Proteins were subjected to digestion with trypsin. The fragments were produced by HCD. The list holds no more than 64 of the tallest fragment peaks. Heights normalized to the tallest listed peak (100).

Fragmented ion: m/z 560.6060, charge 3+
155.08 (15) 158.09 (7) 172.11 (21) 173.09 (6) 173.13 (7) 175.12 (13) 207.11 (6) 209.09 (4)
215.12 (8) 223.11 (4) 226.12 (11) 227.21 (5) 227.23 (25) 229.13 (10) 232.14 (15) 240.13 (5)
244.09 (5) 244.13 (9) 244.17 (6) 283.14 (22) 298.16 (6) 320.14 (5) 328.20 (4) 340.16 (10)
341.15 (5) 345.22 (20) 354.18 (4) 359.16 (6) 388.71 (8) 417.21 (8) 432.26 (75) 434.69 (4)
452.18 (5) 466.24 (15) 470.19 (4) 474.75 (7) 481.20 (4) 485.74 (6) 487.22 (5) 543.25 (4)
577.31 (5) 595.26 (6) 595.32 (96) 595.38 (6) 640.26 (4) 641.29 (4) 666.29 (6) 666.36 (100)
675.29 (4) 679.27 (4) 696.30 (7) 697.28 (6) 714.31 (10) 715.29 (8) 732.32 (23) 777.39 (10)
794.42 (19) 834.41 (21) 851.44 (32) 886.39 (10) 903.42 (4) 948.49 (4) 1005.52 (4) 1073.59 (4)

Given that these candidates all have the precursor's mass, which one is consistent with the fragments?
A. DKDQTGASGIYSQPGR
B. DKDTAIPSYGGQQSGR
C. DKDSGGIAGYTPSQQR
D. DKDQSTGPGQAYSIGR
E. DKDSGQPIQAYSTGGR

D - DKDQSTGPGQAYSIGR. b and y ions matched to peaks: 7 for A, 4 for B, 3 for C, 19 for D and 4 for E.

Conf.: 0.99
Fragment annotation:
GP internal: 155.08
y1-NH3: 158.09
y1: 175.12
y2-NH3: 215.12
b2-H2O: 226.12
y2: 232.14
DQ internal: 244.09
b2: 244.13
PGQ internal: 283.14
y5^2: 298.16
y3-NH3: 328.20
GPGQ internal: 340.16
b3-H2O: 341.15
y3: 345.22
PGQA internal: 354.18
b3: 359.16
y7-H2O^2: 388.71
y4: 432.26
b9-H2O^2: 434.69
y9-NH3^2: 466.24
b4-NH3: 470.19
y9^2: 474.75
b4: 487.22
b11^2: 543.25
y5-H2O: 577.31
y5: 595.32
y6: 666.36
b6: 675.29
b7-H2O: 714.31
b7-NH3: 715.29
b7: 732.32
y7-NH3: 777.39
y7: 794.42
y8-NH3: 834.41
y8: 851.44
b9: 886.39
y9: 948.49
y10: 1005.52